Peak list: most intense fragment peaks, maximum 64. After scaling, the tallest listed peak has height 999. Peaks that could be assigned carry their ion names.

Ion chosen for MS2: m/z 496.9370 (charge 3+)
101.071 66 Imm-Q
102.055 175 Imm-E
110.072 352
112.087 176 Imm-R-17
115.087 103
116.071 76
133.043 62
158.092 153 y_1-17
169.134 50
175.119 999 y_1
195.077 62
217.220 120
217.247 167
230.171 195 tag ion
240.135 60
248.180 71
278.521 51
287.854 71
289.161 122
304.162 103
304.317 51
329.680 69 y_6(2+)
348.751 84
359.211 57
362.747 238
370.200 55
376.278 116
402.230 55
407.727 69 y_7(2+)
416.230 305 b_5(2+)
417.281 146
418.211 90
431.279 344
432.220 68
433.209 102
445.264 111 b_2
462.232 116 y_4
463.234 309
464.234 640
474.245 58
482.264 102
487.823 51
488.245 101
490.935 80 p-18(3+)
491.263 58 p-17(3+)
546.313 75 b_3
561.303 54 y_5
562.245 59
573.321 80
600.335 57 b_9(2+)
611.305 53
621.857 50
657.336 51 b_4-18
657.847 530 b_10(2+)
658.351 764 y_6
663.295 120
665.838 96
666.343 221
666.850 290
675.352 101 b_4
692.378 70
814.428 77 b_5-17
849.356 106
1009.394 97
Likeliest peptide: [TMT6plex]-SQTERPVTADR
Chance of being right: 0.99
Alternative assignments: -
Formula: C58[13C]4H106N19[15N]O22
Monoisotopic mass: 1487.7895 Da
Intensity explained: 44%
Precursor neutral mass: 1487.789 Da
Residues the ladder does not order: S1-Q2, T8-A9

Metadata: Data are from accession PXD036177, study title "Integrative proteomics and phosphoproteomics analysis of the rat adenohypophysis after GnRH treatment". The origin of the sample is Rattus norvegicus. Conditions of this sample: material: adenohypophysis; multiplexed conditions: negative control and GnRH (gonadorelin) treated. Proteins were proteolysed with trypsin. MS instrument: Q Exactive HF | fragmentation: HCD.